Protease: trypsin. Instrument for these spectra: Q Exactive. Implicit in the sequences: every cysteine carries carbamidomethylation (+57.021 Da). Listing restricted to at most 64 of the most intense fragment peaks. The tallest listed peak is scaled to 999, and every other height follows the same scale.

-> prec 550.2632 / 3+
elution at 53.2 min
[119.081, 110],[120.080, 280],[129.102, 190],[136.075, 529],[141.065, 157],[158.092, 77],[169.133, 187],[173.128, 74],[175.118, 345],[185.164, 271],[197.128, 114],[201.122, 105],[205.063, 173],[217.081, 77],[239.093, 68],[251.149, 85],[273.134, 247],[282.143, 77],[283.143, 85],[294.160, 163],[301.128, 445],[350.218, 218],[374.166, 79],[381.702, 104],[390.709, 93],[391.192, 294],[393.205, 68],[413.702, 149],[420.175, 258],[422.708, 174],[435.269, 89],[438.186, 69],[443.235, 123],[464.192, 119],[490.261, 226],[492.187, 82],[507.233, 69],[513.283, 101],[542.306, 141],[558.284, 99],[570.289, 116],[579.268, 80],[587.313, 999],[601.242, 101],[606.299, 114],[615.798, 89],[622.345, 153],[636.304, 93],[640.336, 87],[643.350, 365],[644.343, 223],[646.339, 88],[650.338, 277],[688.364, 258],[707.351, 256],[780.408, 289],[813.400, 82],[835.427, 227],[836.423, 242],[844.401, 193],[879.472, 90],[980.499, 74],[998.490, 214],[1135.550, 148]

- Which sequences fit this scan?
  1) M(ox)GTLDATVHTVM(ox)ANR, probability 0.99

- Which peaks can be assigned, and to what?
  y6-CH4SO	643.350
y1	175.118
y7-CH4SO	780.408
y6	707.351
y7	844.401
y7++	422.708
b2	205.063
b2-CH4SO	141.065
y7-H2O++	413.702
y5-CH4SO	542.306
y4-CH4SO	443.235
y5	606.299
y10++	558.284
y7-CH4SO++	390.709
y8-CH4SO	879.472
y11++	615.798
y1-NH3	158.092
y4	507.233
Probable co-eluting peptide: VIHYHYFTPVSER (3+, m/z 549.95): b3 350.218, y3 391.192, y4 490.261, b4 513.283, y5 587.313, b5 650.338, y6 688.364, b6 813.400, y7 835.427, y8 998.490, y9 1135.550